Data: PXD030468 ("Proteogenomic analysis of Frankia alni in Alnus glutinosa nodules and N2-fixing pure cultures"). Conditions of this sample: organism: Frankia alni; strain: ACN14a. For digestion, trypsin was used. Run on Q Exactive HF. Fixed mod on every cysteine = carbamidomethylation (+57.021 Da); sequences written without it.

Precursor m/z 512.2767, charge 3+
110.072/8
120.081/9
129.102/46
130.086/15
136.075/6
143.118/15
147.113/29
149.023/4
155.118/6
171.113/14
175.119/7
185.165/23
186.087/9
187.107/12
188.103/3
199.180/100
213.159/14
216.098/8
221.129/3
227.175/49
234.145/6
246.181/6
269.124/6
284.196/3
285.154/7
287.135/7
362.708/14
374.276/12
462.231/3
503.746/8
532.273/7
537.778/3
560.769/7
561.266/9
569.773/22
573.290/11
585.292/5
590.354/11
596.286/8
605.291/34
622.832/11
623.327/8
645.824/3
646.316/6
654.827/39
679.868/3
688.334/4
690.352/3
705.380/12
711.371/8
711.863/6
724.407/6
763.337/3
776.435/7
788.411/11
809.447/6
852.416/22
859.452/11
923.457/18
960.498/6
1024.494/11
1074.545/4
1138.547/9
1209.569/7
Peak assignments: y1+ +K at 147.113 | y2+ +V at 246.181 | y3+ +K at 374.276 | y5+ +TD at 590.354 | y6+ +D at 705.380 | y7+ +M(+15.99) at 852.416 | y8+ +A at 923.457 | y8++ at 462.231 | y9+ +T at 1024.494 | y10+ +N at 1138.547 | y10++ at 569.773 | y11+ +A at 1209.569 | y11++ at 605.291 | y12++ +V at 654.827 | y13++ +L at 711.371 | b2+ +IL at 227.175 | y1-H2O+ at 129.102 | y1-NH3+ at 130.086 | y7-CH4SO+ at 788.411 | y8-CH4SO+ at 859.452 | y9-CH4SO+ at 960.498 | y9-H2O++ at 503.746 | y10-CH4SO+ at 1074.545 | y10-CH4SO++ at 537.778 | y10-H2O++ at 560.769 | y10-NH3++ at 561.266 | y11-CH4SO++ at 573.290 | y11-H2O++ at 596.286 | y12-CH4SO++ at 622.832 | y12-H2O++ at 645.824 | y12-NH3++ at 646.316 | a2+ at 199.180 | int. VA-CO at 143.118 | int. VA at 171.113 | int. LV-CO at 185.165 | int. AN at 186.087 | int. NT-CO at 188.103 | int. LV at 213.159 | int. NT at 216.098 | int. ANT-H2O at 269.124 | int. LVA at 284.196 | int. VAN at 285.154 | int. ANT at 287.135
Top hit: ILVANTAM(+15.99)DTDKVK
Reliability: 0.99
Other contenders: none
Modified residues: oxidation on M8
Chemical formula: C65H115N17O23S
Mass error: +0.7 ppm
Matched intensity: 83%
Backbone bonds with an ion: 12 of 13
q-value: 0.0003
Order not fixed by the main ion series: T10-D11